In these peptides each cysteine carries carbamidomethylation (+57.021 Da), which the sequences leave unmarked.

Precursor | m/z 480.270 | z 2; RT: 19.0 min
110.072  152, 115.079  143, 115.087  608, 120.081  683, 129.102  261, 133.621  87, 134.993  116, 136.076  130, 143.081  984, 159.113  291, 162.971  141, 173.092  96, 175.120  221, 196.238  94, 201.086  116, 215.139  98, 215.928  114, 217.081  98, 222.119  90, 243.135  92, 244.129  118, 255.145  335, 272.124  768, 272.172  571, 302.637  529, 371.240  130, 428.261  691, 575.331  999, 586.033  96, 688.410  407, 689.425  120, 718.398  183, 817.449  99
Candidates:
1. AAELFGVPR | almost certain
PTMs: none; Elemental formula: C44H70N12O12; Calculated monoisotopic mass: 958.5236 Da; Bonds covered: 7 of 8; Protein's organism: Brachypodium distachyon; Order not shown by the fragments: none
Identified fragments:
m/z 575.331: y5
m/z 143.081: b2
m/z 272.124: b3
m/z 428.261: y4
m/z 120.081: imm(F)
m/z 115.087: a2
m/z 272.172: y2
m/z 688.410: y6
m/z 255.145: y2-NH3
m/z 175.120: y1
m/z 371.240: y3
m/z 244.129: a3
m/z 201.086: internal AE
m/z 817.449: y7
m/z 215.139: internal EL-CO
m/z 173.092: internal AE-CO
m/z 243.135: internal EL

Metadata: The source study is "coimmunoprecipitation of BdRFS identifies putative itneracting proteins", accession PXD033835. Derived from Brachypodium distachyon. The sample: material: leaf; health: healthy; extract: co-immunoprecipitation eluate, in-gel trypsin digest. Peptides were produced with trypsin as the protease. Peptides were fragmented with HCD and the spectra were recorded on Q Exactive HF.